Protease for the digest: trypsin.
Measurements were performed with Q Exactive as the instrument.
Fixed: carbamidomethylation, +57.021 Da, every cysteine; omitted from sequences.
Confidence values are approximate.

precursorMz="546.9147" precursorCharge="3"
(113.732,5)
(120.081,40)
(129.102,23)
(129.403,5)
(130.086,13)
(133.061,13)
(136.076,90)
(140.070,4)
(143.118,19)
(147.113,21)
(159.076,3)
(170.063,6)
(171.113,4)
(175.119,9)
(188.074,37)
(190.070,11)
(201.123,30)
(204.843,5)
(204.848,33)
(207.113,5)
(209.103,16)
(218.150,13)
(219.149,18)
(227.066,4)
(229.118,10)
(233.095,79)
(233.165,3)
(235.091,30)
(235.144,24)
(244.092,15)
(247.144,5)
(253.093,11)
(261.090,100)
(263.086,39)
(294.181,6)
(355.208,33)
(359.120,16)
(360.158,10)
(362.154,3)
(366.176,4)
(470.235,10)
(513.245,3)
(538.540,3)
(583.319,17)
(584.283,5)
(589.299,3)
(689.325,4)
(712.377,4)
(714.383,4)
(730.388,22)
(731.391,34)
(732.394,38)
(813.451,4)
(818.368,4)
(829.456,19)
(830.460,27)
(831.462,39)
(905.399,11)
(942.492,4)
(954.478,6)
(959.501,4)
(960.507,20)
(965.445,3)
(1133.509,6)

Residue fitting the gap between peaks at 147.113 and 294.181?
Observed difference: 147.068. Matching residue: phenylalanine (F). Residue mass: 147.068.

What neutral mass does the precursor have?
Result 1637.722 Da; calc: (m/z − 1.00728) × 3.

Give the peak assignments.
147.11 y1 | 294.18 y2 | 689.33 y5 | 818.37 y6 | 905.40 y7 | 1133.51 y9 | 129.10 y1-H2O | 130.09 y1-NH3 | 360.16 b3-H2O | 235.14 a2 | 359.12 int DQD | 120.08 F immonium | 136.08 Y immonium

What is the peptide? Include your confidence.
VYDQDLSEEEHFK
Chance of being right: 0.99

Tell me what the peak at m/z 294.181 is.
The peak at m/z 294.181 comes from y2, that is, the last 2 residues (FK), charge 1+.

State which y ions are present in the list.
y1, y2, y5, y6, y7 and y9.

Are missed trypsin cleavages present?
No.

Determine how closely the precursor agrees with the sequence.
+0.8 ppm, based on a calculated m/z of 546.9143.